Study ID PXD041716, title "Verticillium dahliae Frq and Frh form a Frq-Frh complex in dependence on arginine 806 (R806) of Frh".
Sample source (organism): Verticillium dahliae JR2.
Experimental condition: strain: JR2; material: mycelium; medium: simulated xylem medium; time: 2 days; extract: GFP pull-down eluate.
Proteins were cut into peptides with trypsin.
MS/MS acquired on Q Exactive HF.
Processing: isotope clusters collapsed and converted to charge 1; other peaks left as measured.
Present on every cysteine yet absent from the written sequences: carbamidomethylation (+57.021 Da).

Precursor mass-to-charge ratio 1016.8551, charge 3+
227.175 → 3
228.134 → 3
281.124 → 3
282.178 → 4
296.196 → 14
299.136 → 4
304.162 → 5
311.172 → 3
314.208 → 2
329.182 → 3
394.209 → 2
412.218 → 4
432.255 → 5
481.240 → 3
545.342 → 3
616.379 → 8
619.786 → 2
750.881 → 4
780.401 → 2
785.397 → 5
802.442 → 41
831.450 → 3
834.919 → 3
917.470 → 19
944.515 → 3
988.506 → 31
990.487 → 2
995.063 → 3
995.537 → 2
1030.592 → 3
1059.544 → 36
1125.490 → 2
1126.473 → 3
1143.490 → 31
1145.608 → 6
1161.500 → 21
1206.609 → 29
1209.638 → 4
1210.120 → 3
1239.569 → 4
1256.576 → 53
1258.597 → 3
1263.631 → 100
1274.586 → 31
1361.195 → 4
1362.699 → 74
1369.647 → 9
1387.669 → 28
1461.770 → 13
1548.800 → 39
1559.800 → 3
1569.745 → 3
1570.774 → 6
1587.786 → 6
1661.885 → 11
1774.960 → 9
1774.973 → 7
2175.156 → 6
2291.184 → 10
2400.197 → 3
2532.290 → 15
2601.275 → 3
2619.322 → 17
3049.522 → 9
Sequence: IGGTTSNQDDATILLSVVGFAADGEALKER (99%)
Modified residues: none
Calculated mass: 3047.5411 Da
Precursor error: +0.8 ppm
Intensity explained: 87%
Backbone bonds with an ion: 24 of 29
Measured neutral mass: 3047.543 Da
Order taken from the database: I1-G3, D10-A11, G24-E25, E29-R30
Peak identities:
227.175 → 3 "int IL"
228.134 → 3 "b3"
281.124 → 3 "?"
282.178 → 4 "?"
296.196 → 14 "int LLS-H2O"
299.136 → 4 "?"
304.162 → 5 "y2"
311.172 → 3 "b4-H2O"
314.208 → 2 "int LLS"
329.182 → 3 "b4"
394.209 → 2 "?"
412.218 → 4 "b5-H2O"
432.255 → 5 "y3"
481.240 → 3 "?"
545.342 → 3 "y4"
616.379 → 8 "y5"
619.786 → 2 "?"
750.881 → 4 "?"
780.401 → 2 "?"
785.397 → 5 "?"
802.442 → 41 "y7"
831.450 → 3 "y16 2+"
834.919 → 3 "?"
917.470 → 19 "y8"
944.515 → 3 "?"
988.506 → 31 "y9"
990.487 → 2 "?"
995.063 → 3 "y19 2+"
995.537 → 2 "?"
1030.592 → 3 "?"
1059.544 → 36 "y10"
1125.490 → 2 "?"
1126.473 → 3 "?"
1143.490 → 31 "b12-H2O"
1145.608 → 6 "y22 2+"
1161.500 → 21 "b12"
1206.609 → 29 "y11"
1209.638 → 4 "y23 2+"
1210.120 → 3 "?"
1239.569 → 4 "?"
1256.576 → 53 "b13-H2O"
1258.597 → 3 "?"
1263.631 → 100 "y12"
1274.586 → 31 "b13"
1361.195 → 4 "?"
1362.699 → 74 "y13"
1369.647 → 9 "b14-H2O"
1387.669 → 28 "b14"
1461.770 → 13 "y14"
1548.800 → 39 "y15"
1559.800 → 3 "a16"
1569.745 → 3 "?"
1570.774 → 6 "b16-NH3"
1587.786 → 6 "b16"
1661.885 → 11 "y16"
1774.960 → 9 "?"
1774.973 → 7 "y17"
2175.156 → 6 "y21"
2291.184 → 10 "?"
2400.197 → 3 "?"
2532.290 → 15 "y24"
2601.275 → 3 "?"
2619.322 → 17 "y25"
3049.522 → 9 "?"